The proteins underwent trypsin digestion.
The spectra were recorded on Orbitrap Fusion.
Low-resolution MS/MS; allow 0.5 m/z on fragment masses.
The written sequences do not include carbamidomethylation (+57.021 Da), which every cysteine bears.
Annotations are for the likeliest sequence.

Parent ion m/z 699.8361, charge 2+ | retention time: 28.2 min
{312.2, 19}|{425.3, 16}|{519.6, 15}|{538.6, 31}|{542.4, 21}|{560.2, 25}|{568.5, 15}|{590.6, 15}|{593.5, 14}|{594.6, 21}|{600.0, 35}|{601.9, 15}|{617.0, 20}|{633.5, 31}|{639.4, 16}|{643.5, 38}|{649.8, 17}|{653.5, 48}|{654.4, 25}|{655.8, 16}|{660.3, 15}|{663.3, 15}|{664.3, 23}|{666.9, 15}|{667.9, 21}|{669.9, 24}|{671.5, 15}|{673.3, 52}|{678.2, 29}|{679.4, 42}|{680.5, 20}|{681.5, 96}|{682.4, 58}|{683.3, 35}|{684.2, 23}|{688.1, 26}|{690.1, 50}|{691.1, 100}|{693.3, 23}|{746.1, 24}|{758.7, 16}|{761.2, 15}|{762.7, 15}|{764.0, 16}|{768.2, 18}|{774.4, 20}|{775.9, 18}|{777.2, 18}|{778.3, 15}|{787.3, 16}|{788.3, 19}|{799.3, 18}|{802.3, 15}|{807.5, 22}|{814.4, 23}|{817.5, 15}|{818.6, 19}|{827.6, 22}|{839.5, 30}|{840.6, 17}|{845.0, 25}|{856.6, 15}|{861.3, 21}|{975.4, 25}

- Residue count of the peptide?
  The peptide is 11 residues long.

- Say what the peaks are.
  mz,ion
691.1,prec-H2O^2+
653.5,y5
643.5,y10^2+
600.0,y9^2+
538.6,y4
839.5,y6
560.2,b5
654.4,y5 M+1
542.4,y8^2+ or b5-H2O
861.3,b7
312.2,y2
840.6,y6 M+1
425.3,y3

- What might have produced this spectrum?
  LSDEDWDIIHR (0.99)